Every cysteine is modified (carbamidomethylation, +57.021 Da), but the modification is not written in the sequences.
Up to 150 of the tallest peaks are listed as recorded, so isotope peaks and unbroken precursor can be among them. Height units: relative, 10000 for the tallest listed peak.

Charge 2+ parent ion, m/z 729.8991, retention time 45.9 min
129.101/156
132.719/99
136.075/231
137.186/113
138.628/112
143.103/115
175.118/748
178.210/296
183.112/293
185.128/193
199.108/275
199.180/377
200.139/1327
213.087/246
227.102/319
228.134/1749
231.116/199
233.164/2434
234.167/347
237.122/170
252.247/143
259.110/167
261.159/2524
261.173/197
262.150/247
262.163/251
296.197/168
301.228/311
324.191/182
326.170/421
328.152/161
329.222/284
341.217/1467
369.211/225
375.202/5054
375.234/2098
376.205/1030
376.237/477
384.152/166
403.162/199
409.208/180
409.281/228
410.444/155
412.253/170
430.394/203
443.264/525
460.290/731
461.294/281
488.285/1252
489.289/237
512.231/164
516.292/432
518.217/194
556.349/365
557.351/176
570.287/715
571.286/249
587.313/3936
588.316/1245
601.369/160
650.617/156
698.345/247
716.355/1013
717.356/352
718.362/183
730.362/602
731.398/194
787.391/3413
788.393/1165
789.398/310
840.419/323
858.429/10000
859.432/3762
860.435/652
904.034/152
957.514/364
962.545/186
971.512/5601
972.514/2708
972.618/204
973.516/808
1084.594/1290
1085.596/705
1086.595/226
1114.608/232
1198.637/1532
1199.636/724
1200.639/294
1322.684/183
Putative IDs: {"FLNLIAAEPDISR": "firm, 99%"}
Elemental formula: C66H107N17O20; Calculated mass: 1457.7878 Da; Bonds covered: 10 of 12; Protein match: Methionine synthase (Fjoh_1510, A5FJS4); Position in protein: 84-96
Fragment assignments:
  175.118 y1
  185.128 internal IA
  199.108 internal EP-CO
  200.139 internal LN-CO
  213.087 internal PD
  227.102 internal EP
  228.134 internal LN
  233.164 a2
  234.167 a2 13C
  261.159 b2
  262.150 y2
  262.163 b2 13C
  326.170 internal PDI
  341.217 internal LNL
  375.202 b3
  375.234 y3
  376.205 b3 13C
  376.237 y3 13C
  412.253 internal NLIA
  460.290 a4
  461.294 a4 13C
  488.285 b4
  489.289 b4 13C
  570.287 y5-NH3
  571.286 y5-NH3 13C
  587.313 y5
  588.316 y5 13C
  601.369 b5
  698.345 y6-H2O
  716.355 y6
  717.356 y6 13C
  718.362 y6 13C2
  787.391 y7
  788.393 y7 13C
  789.398 y7 13C2
  840.419 y8-H2O
  858.429 y8
  859.432 y8 13C
  860.435 y8 13C2
  971.512 y9
  972.514 y9 13C
  973.516 y9 13C2
  1084.594 y10
  1085.596 y10 13C
  1086.595 y10 13C2
  1198.637 y11
  1199.636 y11 13C
  1200.639 y11 13C2

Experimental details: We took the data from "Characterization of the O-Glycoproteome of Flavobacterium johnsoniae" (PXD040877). Derived from Flavobacterium johnsoniae UW101. Conditions of this sample: strain: UW101; extract: SDS-PAGE gel bands, trypsin digest. Proteins were digested with trypsin. Tandem mass spectra were obtained on Orbitrap Fusion Lumos.